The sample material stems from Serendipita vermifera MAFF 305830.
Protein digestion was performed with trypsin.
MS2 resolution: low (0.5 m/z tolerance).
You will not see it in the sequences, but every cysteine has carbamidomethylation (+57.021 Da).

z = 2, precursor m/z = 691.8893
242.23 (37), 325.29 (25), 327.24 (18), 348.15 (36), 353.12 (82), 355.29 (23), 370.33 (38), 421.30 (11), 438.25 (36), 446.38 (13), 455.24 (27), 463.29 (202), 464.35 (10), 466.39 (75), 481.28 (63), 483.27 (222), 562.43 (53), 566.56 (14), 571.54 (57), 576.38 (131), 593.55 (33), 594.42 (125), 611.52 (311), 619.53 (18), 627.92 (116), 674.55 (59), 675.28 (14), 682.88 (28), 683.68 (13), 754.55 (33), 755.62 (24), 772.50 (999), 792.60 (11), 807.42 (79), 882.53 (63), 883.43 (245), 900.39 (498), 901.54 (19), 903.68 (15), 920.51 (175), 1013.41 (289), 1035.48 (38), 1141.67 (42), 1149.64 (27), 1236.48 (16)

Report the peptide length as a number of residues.
A total of 13 residues.

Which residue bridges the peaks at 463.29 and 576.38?
Peak-to-peak difference 113.09; matches leucine or isoleucine (L/I), residue mass 113.08.

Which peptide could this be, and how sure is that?
GALQIQPVLDNSK
Posterior probability: 99%

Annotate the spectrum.
348.15 y3, 463.29 y4, 576.38 y5, 772.50 y7, 900.39 y8, 1013.41 y9, 1141.67 y10, 571.54 y10(2+), 627.92 y11(2+), 242.23 b3, 370.33 b4, 483.27 b5, 611.52 b6, 807.42 b8, 920.51 b9, 1035.48 b10, 1149.64 b11, 754.55 y7-H2O, 882.53 y8-H2O, 883.43 y8-NH3, 562.43 y10-H2O(2+), 353.12 b4-NH3, 466.39 b5-NH3, 593.55 b6-H2O, 594.42 b6-NH3, 455.24 a5, 682.88 p-H2O(2+), 464.35 y4 isotope, 901.54 y8 isotope

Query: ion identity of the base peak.
Peak at m/z 772.50, assigned y7: the last 7 residues (PVLDNSK), charge 1+.